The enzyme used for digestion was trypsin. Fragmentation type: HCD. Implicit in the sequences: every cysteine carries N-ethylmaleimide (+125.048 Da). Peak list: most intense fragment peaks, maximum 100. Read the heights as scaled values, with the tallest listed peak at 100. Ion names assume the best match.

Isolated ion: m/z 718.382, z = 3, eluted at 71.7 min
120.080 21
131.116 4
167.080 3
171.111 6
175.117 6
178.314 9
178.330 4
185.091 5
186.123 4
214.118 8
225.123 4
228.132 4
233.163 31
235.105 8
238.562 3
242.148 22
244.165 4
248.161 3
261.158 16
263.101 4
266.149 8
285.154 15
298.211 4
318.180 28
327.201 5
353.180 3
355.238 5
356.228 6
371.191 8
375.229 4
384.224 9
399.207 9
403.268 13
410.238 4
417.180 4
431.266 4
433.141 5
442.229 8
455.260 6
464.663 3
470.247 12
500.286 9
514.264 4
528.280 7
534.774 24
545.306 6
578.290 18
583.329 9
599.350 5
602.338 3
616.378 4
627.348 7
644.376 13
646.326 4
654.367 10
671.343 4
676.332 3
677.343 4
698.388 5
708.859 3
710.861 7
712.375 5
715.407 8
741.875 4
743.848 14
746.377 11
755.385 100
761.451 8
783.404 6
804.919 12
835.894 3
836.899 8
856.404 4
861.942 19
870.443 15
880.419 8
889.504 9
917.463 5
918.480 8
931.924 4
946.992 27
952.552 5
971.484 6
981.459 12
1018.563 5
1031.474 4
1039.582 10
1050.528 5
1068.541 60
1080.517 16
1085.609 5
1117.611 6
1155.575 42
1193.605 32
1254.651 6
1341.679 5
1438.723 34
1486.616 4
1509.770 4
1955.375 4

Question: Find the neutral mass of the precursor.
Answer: Using (m/z − 1.00728) × 3, the mass is 2152.124 Da.

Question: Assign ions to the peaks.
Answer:
  120.080 imm. F
  167.080 int(PS-18)
  171.111 int(LG)
  175.117 y1
  185.091 int(PS)
  186.123 int(NV-28)
  214.118 int(NV)
  228.132 int(LN)
  233.163 a2
  261.158 b2
  285.154 int(GLN)
  318.180 b3
  327.201 int(LNV)
  371.191 int(PSVS)
  384.224 int(GLNV)
  399.207 y3
  403.268 a4
  431.266 b4
  470.247 y4
  528.280 b5-17
  534.774 y10^2+
  545.306 b5
  578.290 y11^2+
  583.329 y5
  616.378 a6
  627.348 b6-17
  644.376 b6
  654.367 y6
  671.343 y13^2+
  698.388 b7-17
  710.861 y14-18^2+
  712.375 precursor-18^3+
  715.407 b7
  746.377 y15-18^2+
  755.385 y15^2+
  783.404 y7
  804.919 y16^2+
  861.942 y17^2+
  870.443 y8
  918.480 y18^2+
  946.992 y19^2+
  971.484 y9
  1050.528 y10-18
  1068.541 y10
  1085.609 b11
  1155.575 y11
  1254.651 y12
  1341.679 y13
  1438.723 y14
  1509.770 y15

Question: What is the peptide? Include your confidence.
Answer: FLGLNVAPSVSPTSEALASHR (0.99)

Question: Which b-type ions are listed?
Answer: b2, b3, b4, b5, b6, b7 and b11.

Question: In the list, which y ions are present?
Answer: y1, y3, y4, y5, y6, y7, y8, y9, y10, y11, y12, y13, y14, y15, y16, y17, y18 and y19.